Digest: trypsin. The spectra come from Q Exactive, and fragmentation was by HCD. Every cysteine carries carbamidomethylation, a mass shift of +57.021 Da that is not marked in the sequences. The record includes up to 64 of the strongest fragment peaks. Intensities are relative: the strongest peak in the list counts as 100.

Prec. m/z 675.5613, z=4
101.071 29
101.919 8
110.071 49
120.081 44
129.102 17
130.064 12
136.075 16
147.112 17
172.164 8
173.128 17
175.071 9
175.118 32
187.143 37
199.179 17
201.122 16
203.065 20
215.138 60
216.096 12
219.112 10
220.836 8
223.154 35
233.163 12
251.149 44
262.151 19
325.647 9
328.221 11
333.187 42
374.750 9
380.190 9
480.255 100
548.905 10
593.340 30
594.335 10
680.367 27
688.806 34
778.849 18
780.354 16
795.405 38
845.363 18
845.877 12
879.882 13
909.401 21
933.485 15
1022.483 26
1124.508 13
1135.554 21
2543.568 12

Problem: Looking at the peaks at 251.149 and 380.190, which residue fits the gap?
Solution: For a gap of 129.041, the match is glutamate (E), with residue mass 129.043.

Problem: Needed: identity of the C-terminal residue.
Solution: That is arginine (R).

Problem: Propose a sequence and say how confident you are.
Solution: HLEYYLLHCM[+15.9949]PTDSQDSLFASR - confident

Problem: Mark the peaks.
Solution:
101.071 → immonium Q
110.071 → immonium H
120.081 → immonium F
136.075 → immonium Y
173.128 → SL-CO internal
175.071 → DS-CO internal
175.118 → y1
201.122 → SL internal
203.065 → DS internal
216.096 → SQ internal
219.112 → FA internal
223.154 → a2
251.149 → b2
262.151 → y2
333.187 → y3
380.190 → b3
480.255 → y4
593.340 → y5
680.367 → y6
688.806 → b10 2+
778.849 → b12-H2O 2+
795.405 → y7
845.363 → b13 2+
879.882 → b14-H2O 2+

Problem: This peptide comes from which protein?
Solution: Nuclear pore complex protein Nup205 (NUP205, Q92621), residues 1907 to 1928.

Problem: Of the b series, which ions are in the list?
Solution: b2, b3, b10 and b13.